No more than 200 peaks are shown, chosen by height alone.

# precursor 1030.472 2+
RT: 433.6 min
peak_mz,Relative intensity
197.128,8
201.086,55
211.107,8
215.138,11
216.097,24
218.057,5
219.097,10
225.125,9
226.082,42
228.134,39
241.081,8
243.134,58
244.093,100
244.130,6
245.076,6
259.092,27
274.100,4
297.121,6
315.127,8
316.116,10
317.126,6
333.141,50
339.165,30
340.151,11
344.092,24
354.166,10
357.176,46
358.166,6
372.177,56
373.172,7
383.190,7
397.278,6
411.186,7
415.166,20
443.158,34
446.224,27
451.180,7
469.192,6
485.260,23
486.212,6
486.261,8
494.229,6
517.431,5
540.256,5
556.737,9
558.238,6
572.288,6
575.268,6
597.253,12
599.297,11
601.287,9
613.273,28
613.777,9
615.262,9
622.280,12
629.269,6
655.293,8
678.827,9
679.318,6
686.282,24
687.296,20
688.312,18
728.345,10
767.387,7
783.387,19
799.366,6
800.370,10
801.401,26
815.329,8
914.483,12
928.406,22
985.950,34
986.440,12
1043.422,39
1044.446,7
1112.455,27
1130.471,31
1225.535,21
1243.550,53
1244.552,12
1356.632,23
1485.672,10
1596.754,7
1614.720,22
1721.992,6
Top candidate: C(pyrocam)EAVKDELDSILEELNEA (0.70)
Precursor neutral mass: 2058.929 Da
Fragment annotation: y2+ (219.097); y3+ (333.141); y4+ (446.224); y5+ (575.268); b3+ (344.092); b4+ (443.158); b6+ (686.282); b7+ (815.329); b8+ (928.406); b10+ (1130.471); b11+ (1243.550); b11++ (622.280); b12+ (1356.632); b12++ (678.827); b13+ (1485.672); b14+ (1614.720); b17++ (985.950); y2-H2O+ (201.086); y3-H2O+ (315.127); y3-NH3+ (316.116); y5-NH3+ (558.238); y7-NH3+ (800.370); b10-H2O+ (1112.455); b10-H2O++ (556.737); b11-H2O+ (1225.535); b11-H2O++ (613.273); a4+ (415.166); int(EL-CO) (215.138); int(NE-CO) (216.097); int(EL-H2O) (225.125); int(NE-H2O) (226.082); int(LN) (228.134); int(EE-H2O) (241.081); int(EL) (243.134); int(NE) (244.093); int(KD) (244.130); int(DE) (245.076); int(EE) (259.092); int(ELN-H2O) (339.165); int(LEE-H2O) (354.166); int(ELN) (357.176); int(LEE) (372.177); int(KDE) (373.172); int(ILEE) (485.260); int(ILEE) M+1 (486.261); b11-H2O++ M+1 (613.777); b11+ M+1 (1244.552)

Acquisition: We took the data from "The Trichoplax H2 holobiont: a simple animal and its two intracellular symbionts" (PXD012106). Origin (species): Trichoplax sp. H2. The sample: material: whole animals. Proteins were proteolysed with trypsin. The measurements used Q Exactive as the mass spectrometer and HCD for fragmentation.